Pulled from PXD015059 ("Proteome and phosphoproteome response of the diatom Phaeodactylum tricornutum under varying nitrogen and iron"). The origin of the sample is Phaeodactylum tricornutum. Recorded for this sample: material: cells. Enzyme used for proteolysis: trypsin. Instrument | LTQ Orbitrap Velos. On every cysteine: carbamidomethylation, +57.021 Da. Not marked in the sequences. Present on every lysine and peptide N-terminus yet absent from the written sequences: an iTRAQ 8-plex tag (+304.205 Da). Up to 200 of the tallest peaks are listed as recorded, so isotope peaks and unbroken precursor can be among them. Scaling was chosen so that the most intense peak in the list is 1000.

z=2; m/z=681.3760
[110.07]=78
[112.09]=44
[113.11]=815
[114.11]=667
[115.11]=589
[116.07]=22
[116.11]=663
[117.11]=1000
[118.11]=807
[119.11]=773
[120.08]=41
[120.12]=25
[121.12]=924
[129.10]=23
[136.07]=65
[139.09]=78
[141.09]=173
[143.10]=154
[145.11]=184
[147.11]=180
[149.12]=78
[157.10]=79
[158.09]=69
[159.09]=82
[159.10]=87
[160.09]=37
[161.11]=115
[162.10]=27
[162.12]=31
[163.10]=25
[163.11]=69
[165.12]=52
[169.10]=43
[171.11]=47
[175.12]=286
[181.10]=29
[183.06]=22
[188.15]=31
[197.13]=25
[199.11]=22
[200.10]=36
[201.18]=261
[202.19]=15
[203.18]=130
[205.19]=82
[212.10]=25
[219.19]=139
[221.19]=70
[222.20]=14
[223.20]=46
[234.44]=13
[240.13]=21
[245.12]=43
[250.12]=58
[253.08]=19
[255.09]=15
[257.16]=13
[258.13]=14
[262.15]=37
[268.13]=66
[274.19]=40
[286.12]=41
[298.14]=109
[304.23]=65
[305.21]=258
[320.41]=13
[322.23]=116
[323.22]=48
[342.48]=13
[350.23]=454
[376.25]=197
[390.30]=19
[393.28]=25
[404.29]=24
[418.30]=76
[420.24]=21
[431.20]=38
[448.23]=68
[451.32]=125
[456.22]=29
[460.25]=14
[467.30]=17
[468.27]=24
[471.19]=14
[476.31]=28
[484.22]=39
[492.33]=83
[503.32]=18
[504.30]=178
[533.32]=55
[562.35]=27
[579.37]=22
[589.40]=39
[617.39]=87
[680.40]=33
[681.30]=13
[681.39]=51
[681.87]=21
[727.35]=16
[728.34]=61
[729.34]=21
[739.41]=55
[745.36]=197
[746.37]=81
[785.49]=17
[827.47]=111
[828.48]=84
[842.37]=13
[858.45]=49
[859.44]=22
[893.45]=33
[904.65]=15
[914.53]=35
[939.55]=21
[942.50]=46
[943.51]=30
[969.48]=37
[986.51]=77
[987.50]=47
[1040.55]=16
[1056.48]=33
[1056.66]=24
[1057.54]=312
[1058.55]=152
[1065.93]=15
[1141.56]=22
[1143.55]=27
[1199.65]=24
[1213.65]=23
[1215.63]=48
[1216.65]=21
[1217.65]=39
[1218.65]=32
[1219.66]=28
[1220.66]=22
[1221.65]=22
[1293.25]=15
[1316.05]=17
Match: AQLPAEWSR [99%]
Modifications: only the fixed ones
Calculated mass: 1360.7406 Da
Explained intensity: 60%
Backbone bonds with an ion: 7 of 8
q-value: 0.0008
Residues whose order the peaks leave open: P4-A5
Peak assignments:
ion	m/z
immonium R-NH3	112.09
reporter ion	113.11
reporter ion	114.11
reporter ion	115.11
reporter ion	116.11
reporter ion	117.11
reporter ion	118.11
reporter ion	119.11
reporter ion	120.12
reporter ion	121.12
y1-NH3	158.09
immonium W	159.09
y1	175.12
y2-NH3	245.12
y2	262.15
internal PAE	298.14
intact tag	305.21
b1	376.25
y3-NH3	431.20
y3	448.23
a2	476.31
internal PAEW	484.22
b2	504.30
a3	589.40
b3	617.39
y6-H2O	727.35
y6-NH3	728.34
y6-NH3 M+1	729.34
y6	745.36
y6 M+1	746.37
b5	785.49
y7	858.45
b6	914.53
y8-NH3	969.48
y8	986.51